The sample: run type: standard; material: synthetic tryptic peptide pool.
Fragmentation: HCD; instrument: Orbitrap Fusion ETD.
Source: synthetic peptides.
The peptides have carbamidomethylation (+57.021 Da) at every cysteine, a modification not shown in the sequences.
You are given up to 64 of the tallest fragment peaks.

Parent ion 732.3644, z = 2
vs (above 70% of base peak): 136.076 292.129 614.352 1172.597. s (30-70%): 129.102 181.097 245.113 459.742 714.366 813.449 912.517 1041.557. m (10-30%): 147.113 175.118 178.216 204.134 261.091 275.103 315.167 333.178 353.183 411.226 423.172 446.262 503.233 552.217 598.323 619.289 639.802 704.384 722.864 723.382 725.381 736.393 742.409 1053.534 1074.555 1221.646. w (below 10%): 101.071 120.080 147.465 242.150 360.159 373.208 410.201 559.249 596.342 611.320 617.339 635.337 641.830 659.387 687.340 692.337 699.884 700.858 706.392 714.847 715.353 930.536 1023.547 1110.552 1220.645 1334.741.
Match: YQMEVAQPALEGK (99%)
Modified residues: none
Monoisotopic mass: 1462.7126 Da
Error: +1.1 ppm
Bond coverage: 10 of 12
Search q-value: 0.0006
Observed mass: 1462.714 Da
Termini: one end was not made by the enzyme
Residues the ladder does not order: Y1-Q2, P8-A9
Fragment assignments:
imm(Q) 101.071
y1-H2O+ 129.102
imm(Y) 136.076
y1+ 147.113
y2+ 204.134
internal ME 261.091
b2-NH3+ 275.103
b2+ 292.129
y3-H2O+ 315.167
y3+ 333.178
internal MEV 360.159
internal PALE 411.226
b3+ 423.172
y4+ 446.262
b4+ 552.217
y6-H2O+ 596.342
y6+ 614.352
y12-H2O++ 641.830
y7-NH3+ 725.381
y7+ 742.409
y8+ 813.449
y9+ 912.517
y10-H2O+ 1023.547
y10+ 1041.557
y11+ 1172.597